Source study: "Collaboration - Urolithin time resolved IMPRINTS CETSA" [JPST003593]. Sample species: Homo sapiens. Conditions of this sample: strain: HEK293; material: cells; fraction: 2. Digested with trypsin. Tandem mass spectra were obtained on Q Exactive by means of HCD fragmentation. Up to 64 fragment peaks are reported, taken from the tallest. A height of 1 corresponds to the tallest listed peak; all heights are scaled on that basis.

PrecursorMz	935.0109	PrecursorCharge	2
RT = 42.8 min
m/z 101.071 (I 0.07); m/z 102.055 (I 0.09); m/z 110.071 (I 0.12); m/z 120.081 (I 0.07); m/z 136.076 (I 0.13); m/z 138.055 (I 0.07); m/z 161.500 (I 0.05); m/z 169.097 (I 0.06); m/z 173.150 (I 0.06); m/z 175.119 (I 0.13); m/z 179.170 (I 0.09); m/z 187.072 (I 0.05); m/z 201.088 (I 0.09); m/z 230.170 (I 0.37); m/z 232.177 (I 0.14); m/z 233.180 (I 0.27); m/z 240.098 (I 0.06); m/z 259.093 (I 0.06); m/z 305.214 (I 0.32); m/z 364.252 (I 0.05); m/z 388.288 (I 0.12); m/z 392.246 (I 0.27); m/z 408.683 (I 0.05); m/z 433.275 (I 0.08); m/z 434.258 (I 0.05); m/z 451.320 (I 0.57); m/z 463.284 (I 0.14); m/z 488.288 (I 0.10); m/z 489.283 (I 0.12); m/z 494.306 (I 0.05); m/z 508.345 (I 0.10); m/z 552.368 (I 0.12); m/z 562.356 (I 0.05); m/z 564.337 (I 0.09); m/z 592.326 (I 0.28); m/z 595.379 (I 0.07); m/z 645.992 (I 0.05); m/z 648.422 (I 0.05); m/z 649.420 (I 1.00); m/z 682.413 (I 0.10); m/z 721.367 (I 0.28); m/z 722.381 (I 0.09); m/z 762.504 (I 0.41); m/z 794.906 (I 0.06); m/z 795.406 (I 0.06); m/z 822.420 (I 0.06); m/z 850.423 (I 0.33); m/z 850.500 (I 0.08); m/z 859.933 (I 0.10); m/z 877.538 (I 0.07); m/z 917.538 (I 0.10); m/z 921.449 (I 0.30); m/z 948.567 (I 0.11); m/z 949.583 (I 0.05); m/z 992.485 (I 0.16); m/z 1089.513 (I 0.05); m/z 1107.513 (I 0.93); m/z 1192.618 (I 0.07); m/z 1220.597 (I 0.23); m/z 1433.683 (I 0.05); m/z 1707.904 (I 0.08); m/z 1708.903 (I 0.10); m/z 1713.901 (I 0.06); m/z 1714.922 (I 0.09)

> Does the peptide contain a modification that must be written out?
Yes (a TMTpro tag on the N-terminus and a TMTpro tag on K12).

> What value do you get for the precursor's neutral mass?
Neutral mass = 2 × (m/z − 1.00728) = 1868.007 Da.

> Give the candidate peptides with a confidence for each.
[TMTpro]-SAEEEAADLPTK[TMTpro] (almost certain, 99%)

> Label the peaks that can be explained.
immonium E 102.055 | internal AD 187.072 | internal AE 201.088 | internal EE 259.093 | whole tag 305.214 | a1 364.252 | b1 392.246 | y1 451.320 | b2 463.284 | y2 552.368 | a3 564.337 | b3 592.326 | y3 649.420 | b4 721.367 | y4 762.504 | y5 877.538 | b6 921.449 | y6 948.567 | b7 992.485 | b8 1107.513 | b9 1220.597